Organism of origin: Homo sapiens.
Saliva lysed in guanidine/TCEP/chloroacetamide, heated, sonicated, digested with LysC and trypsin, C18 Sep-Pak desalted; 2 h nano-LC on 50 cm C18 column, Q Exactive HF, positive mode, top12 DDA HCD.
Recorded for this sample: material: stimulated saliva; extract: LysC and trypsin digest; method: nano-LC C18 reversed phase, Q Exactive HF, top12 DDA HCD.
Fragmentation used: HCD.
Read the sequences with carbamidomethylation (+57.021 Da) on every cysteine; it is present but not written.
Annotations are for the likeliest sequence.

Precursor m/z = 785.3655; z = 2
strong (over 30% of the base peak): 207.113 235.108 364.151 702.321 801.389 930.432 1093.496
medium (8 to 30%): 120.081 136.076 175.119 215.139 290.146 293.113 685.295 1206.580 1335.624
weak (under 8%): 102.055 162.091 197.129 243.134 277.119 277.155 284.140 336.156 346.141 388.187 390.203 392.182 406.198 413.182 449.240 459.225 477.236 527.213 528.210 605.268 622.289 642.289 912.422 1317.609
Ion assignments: 102.055 E immonium, 120.081 F immonium, 136.076 Y immonium, 175.119 y1, 197.129 internal-VP, 207.113 a2, 215.139 internal-Q[Deamidated]I-CO, 235.108 b2, 243.134 internal-Q[Deamidated]I, 277.119 internal-FQ[Deamidated], 277.155 internal-IY, 284.140 internal-PW, 290.146 y2, 293.113 internal-YE, 336.156 a3, 346.141 b3-H2O, 364.151 b3, 390.203 internal-FQ[Deamidated]I, 392.182 internal-YEV, 406.198 internal-Q[Deamidated]IY, 413.182 internal-PWE, 449.240 a4, 459.225 b4-H2O, 477.236 b4, 528.210 internal-PWED, 605.268 y4, 622.289 b5-H2O, 685.295 y5-NH3, 702.321 y5, 801.389 y6, 912.422 y7-H2O, 930.432 y7, 1093.496 y8, 1206.580 y9, 1317.609 y10-H2O, 1335.624 y10
Interpretation: SFQ[Deamidated]IYEVPWEDR
How sure: 0.99
Lower-ranked matches: none
PTMs: deamidation on Q3; Elemental formula: C73H100N16O23; Mass error: +1.1 ppm; Matched intensity: 98%; Neutral mass: 1568.716 Da; Order not fixed by the main ion series: S1-F2, W9-E10